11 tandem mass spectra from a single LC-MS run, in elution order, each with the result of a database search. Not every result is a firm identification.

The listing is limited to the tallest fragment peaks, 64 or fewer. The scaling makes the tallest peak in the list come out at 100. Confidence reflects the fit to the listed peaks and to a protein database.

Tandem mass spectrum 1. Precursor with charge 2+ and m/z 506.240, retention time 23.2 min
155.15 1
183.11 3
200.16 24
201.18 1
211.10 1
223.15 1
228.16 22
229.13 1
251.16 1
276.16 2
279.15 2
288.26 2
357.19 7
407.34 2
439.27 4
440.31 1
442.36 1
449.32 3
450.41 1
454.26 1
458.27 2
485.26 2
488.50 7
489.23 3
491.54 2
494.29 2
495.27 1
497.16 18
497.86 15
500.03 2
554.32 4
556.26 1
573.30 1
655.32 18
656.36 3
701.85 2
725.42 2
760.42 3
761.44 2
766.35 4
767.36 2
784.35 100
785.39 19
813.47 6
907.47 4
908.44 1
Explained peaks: 276.16 [y2+], 439.27 [y3+], 554.32 [y4+], 655.32 [y5+], 784.35 [y6+], 449.32 [y7++], 228.16 [b2+], 357.19 [b3+], 458.27 [b4+], 573.30 [b5+], 766.35 [y6-H2O+], 200.16 [a2+], 497.16 [parent-H2O++], 656.36 [y5+ M+1], 785.39 [y6+ M+1]
Proposed sequence: NIETN(+0.98)YTR
Probability: 99%
Backbone bonds with an ion: 6 of 7; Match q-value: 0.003; Protein match: Bis(monoacylglycero)phosphate synthase CLN5 (CLN5, O75503); Order taken from the database: T7-R8

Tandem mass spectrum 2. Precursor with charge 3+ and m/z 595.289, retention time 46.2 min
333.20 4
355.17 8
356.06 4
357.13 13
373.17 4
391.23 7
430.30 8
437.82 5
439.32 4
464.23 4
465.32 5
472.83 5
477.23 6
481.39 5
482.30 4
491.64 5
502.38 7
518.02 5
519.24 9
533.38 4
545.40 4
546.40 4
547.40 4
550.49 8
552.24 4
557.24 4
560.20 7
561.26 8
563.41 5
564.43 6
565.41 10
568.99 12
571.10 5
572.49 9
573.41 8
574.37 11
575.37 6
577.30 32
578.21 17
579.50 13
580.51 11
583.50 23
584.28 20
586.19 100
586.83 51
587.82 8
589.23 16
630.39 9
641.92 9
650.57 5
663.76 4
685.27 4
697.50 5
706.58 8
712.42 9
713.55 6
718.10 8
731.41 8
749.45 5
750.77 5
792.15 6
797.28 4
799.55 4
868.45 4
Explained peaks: 502.38 [y4+], 630.39 [y5+], 731.41 [y6+], 868.45 [b6+], 577.30 [b9++], 641.92 [b10++], 568.99 [b9-H2O++]
Proposed sequence: WWHQ(+0.98)QTNATQEVVR
Probability: 35%
Could also be: WWHQQTN(+0.98)ATQEVVR [30%]; WWHQQ(+0.98)TNATQEVVR [25%]
Localization is not certain.
Protein match: Lysosomal alpha-mannosidase (MAN2B1, O00754)

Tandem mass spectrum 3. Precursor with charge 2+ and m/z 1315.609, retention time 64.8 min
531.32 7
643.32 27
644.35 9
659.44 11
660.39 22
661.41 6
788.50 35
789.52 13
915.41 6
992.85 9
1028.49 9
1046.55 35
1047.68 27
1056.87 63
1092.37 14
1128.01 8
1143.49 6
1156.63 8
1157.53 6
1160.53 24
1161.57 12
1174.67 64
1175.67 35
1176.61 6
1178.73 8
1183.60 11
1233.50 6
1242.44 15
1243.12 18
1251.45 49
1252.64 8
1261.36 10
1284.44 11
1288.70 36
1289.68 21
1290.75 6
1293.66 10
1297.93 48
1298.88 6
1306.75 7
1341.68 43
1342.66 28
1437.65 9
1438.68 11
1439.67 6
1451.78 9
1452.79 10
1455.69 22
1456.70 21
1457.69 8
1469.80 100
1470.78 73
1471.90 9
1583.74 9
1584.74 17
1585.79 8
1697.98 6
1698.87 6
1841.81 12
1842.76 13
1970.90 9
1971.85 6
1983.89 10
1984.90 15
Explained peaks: no ion series assigned
Proposed sequence: none found

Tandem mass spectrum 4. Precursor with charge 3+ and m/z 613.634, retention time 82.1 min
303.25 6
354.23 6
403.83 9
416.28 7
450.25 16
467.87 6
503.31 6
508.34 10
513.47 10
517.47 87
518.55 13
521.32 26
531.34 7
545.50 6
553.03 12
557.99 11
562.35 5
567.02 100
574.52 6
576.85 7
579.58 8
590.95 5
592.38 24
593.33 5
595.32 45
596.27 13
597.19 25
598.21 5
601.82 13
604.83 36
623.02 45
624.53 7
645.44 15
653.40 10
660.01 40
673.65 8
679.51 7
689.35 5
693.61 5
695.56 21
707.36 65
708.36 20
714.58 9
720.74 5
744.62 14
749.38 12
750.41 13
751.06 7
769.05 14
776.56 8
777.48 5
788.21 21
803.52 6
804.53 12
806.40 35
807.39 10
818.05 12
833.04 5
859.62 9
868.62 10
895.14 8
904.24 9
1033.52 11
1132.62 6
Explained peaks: 303.25 [y3+], 450.25 [y4+], 521.32 [y5+], 592.38 [y6+], 707.36 [y7+], 354.23 [y7++], 806.40 [y8+], 403.83 [y8++], 467.87 [y9++], 623.02 [y13++], 595.32 [b4+], 1033.52 [b9+], 517.47 [b9++], 1132.62 [b10+], 567.02 [b10++], 624.53 [b11++], 660.01 [b12++], 695.56 [b13++], 769.05 [b14++], 804.53 [b15++], 503.31 [y5-H2O+], 689.35 [y7-H2O+], 508.34 [b9-H2O++], 557.99 [b10-H2O++], 593.33 [y6+ M+1], 596.27 [b4+ M+1], 708.36 [y7+ M+1], 807.39 [y8+ M+1]
Proposed sequence: RDWHGVPGQVDAAM(+15.99)AGR
Probability: 90%
Backbone bonds with an ion: 9 of 16; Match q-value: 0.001; Protein match: Vitronectin (VTN, P04004); Order taken from the database: R1-H4, G5-G8, G16-R17

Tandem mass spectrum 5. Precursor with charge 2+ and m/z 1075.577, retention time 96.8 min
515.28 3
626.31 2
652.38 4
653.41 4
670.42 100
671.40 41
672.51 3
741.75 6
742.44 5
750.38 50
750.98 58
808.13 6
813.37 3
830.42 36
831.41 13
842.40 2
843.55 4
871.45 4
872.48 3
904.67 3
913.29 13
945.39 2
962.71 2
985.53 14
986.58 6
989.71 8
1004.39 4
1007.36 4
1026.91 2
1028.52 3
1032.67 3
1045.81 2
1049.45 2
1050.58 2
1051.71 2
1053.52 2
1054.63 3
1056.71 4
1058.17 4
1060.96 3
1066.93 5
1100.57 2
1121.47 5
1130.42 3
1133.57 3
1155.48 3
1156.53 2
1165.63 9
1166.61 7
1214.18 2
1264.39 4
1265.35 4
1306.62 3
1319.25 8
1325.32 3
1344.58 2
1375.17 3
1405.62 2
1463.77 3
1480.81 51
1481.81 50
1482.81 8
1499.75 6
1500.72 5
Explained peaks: 670.42 [y6+], 872.48 [y8+], 985.53 [y9+], 1100.57 [y10+], 1499.75 [y13+], 750.38 [y13++], 913.29 [y16++], 1050.58 [b9+], 1165.63 [b10+], 1480.81 [b13+], 652.38 [y6-H2O+], 653.41 [y6-NH3+], 1032.67 [b9-H2O+], 1463.77 [b13-NH3+], 671.40 [y6+ M+1], 986.58 [y9+ M+1], 1166.61 [b10+ M+1], 1481.81 [b13+ M+1], 1500.72 [y13+ M+1]
Proposed sequence: IIVPLN(+0.98)NREN(+0.98)ISDPTSPLR
Probability: 85%
Backbone bonds with an ion: 6 of 18; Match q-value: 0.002; Protein match: Immunoglobulin J chain (JCHAIN, P01591); Order taken from the database: I1-V3, P4-N6, N7-E9, S12-D13, P14-R19

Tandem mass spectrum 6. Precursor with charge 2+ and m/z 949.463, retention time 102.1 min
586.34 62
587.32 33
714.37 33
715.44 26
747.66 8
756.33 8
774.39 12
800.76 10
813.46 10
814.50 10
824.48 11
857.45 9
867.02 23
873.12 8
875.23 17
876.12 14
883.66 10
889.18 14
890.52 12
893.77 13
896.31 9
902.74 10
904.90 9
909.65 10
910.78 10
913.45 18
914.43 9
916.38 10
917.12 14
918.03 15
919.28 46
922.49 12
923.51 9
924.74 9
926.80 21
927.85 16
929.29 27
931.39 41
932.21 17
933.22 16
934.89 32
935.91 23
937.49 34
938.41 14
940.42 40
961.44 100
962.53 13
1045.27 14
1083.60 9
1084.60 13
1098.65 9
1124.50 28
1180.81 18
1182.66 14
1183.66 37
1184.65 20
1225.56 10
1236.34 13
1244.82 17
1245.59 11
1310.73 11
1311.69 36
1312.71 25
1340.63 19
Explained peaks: 961.44 [y8+], 1124.50 [y9+], 1225.56 [y10+], 1340.63 [y11+], 857.45 [y14++], 774.39 [b7+], 937.49 [b8+], 756.33 [b7-H2O+], 940.42 [parent-H2O++], 938.41 [b8+ M+1], 962.53 [y8+ M+1]
Proposed sequence: LAIFLDTYPNDETTER
Probability: 90%
Backbone bonds with an ion: 5 of 15; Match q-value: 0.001; Protein match: Vesicular integral-membrane protein VIP36 (LMAN2, Q12907); Order taken from the database: L1-A2, I3-L5, P9-R16

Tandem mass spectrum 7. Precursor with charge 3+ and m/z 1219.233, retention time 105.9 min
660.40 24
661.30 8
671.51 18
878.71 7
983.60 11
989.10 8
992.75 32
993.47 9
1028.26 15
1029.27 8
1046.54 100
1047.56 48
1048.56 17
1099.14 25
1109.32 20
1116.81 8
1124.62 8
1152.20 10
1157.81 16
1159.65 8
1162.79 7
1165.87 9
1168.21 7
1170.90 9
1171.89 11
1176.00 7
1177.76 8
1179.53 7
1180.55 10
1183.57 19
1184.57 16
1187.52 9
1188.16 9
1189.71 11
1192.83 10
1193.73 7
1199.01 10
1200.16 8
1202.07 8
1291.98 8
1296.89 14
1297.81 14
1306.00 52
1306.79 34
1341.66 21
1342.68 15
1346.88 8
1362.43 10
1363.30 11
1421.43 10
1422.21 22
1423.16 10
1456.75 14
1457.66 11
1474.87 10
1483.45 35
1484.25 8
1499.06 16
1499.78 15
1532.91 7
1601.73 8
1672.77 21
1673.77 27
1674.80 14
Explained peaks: 660.40 [y6+], 1046.54 [y10+], 1183.57 [y11+], 1341.66 [y13+], 671.51 [y13++], 1474.87 [y27++], 1306.00 [b23++], 1499.06 [b27++], 1601.73 [b14-H2O+], 1672.77 [b15-H2O+], 1673.77 [b15-NH3+], 1177.76 [b21-H2O++], 983.60 [y18++ or y27+++], 661.30 [y6+ M+1], 1047.56 [y10+ M+1], 1184.57 [y11+ M+1], 1342.68 [y13+ M+1], 1674.80 [b15-NH3+ M+1]
Proposed sequence: M(+15.99)AETC(+57.02)VPVLRC(+57.02)NTAAPMWLN(-17.03)GTHPSSDEGIVSR
Probability: 35%

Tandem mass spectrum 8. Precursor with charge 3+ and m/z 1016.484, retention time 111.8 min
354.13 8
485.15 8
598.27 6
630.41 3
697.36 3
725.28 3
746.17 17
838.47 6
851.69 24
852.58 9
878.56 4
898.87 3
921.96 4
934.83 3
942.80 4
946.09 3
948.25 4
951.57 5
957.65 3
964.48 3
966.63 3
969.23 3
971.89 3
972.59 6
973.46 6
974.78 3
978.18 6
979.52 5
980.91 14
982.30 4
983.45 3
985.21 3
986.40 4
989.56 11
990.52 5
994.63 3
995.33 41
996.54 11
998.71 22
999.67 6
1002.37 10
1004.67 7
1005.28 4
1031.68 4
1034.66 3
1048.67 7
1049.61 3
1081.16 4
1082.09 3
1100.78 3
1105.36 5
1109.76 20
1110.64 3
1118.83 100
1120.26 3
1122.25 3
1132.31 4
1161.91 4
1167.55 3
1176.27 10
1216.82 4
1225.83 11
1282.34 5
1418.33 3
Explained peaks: 630.41 [y5+], 978.18 [y18++], 1034.66 [y19++], 1118.83 [y21++], 1176.27 [y22++], 1225.83 [y23++], 1282.34 [y24++], 354.13 [b2+], 485.15 [b3+], 598.27 [b4+], 1109.76 [y21-H2O++], 746.17 [y21+++ or b14-H2O++]
Proposed sequence: (+43.01)-YM(+15.99)MIVDPAISSSGPAGSYRPYDEGLRR
Probability: 30%
Could also be: (+43.01)-YMM(+15.99)IVDPAISSSGPAGSYRPYDEGLRR [10%]
Localization is not certain.

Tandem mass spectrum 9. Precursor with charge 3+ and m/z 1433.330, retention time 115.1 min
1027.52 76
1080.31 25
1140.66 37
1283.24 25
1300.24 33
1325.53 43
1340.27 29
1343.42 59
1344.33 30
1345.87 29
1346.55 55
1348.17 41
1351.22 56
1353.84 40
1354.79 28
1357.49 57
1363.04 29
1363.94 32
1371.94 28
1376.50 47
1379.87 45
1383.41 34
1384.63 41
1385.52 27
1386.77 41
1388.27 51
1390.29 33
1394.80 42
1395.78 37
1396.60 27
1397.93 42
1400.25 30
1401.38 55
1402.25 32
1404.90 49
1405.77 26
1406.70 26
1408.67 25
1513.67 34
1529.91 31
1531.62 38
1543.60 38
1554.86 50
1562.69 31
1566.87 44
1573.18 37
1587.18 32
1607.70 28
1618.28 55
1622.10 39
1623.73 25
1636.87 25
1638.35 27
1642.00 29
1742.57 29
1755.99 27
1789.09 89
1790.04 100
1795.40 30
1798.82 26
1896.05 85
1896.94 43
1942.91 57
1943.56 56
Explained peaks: 1027.52 [y10+], 1140.66 [y11+], 1529.91 [y14+], 1080.31 [y19++], 1325.53 [y23++], 1390.29 [y24++], 1566.87 [y27++], 1742.57 [b31++]
Proposed sequence: YGSGVSGIPYGQPKQENDFN(+0.98)PDEC(+57.02)QPYELPDGSVVINAR
Probability: 20%
Could also be: YGSGVSGIPYGQPKQEN(+0.98)DFNPDEC(+57.02)QPYELPDGSVVINAR [15%]; YGSGVSGIPYGQPKQENDFNPDEC(+57.02)QPYELPDGSVVINAR with an M+1 precursor [10%]; YGSGVSGIPYGQPKQENDFNPDEC(+57.02)Q(+0.98)PYELPDGSVVINAR [10%]

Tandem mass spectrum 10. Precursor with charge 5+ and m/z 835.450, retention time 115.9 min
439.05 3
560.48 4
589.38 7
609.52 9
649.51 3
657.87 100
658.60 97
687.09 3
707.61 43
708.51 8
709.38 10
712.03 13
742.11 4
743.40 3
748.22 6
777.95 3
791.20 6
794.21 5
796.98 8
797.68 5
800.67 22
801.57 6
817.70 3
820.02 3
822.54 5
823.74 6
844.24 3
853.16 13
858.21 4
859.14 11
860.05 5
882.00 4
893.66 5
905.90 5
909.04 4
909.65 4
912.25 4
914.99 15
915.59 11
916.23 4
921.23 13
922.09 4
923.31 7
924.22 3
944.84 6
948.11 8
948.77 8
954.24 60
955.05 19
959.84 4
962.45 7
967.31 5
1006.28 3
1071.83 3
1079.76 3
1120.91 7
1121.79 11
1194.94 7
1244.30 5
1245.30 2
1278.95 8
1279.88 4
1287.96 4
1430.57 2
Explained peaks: 709.38 [y6+], 609.52 [y11++], 657.87 [y12++], 707.61 [y13++], 800.67 [y14++], 712.03 [y19+++], 822.54 [b8+], 796.98 [b23+++], 1244.30 [b24++], 859.14 [b25+++], 921.23 [b26+++], 954.24 [b27+++], 914.99 [b26-H2O+++]
Proposed sequence: LPEKVPSAPPQEVTLKPGN(+0.98)GTVFVSWVPPPAENHNGIIR
Probability: 80%
Could also be: LPEKVPSAPPQ(+0.98)EVTLKPGNGTVFVSWVPPPAENHNGIIR [5%]
Localization is not certain.
Protein match: Roundabout homolog 4 (ROBO4, Q8WZ75)

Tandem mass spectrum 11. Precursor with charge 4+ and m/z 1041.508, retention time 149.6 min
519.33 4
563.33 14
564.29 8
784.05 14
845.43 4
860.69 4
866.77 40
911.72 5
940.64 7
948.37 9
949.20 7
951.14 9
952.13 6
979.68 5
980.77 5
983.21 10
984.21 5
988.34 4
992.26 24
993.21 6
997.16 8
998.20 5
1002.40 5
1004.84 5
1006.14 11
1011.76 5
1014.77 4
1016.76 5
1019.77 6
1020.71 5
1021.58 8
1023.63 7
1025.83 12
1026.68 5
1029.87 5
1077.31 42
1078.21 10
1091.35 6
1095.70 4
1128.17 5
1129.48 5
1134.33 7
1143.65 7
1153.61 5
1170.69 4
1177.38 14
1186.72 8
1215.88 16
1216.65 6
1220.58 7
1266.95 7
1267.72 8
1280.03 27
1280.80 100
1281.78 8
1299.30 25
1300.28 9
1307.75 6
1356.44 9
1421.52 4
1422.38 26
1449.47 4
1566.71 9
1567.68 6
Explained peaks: no ion series assigned
Proposed sequence: none found

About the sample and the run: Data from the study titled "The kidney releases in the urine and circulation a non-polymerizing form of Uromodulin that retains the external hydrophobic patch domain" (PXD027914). organism=Homo sapiens. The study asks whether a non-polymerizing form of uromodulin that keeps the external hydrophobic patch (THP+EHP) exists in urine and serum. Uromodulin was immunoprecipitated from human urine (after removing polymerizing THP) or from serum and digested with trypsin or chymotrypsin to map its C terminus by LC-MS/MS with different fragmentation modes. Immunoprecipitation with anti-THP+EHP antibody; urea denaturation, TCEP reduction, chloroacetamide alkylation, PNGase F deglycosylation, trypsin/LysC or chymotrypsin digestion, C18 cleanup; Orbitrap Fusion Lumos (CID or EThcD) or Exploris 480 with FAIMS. Experimental condition: method: Orbitrap Fusion Lumos, trypsin digest, CID. Enzyme: trypsin. Fragmentation by CID. Fragments were measured at unit resolution, so match them within 0.5 m/z.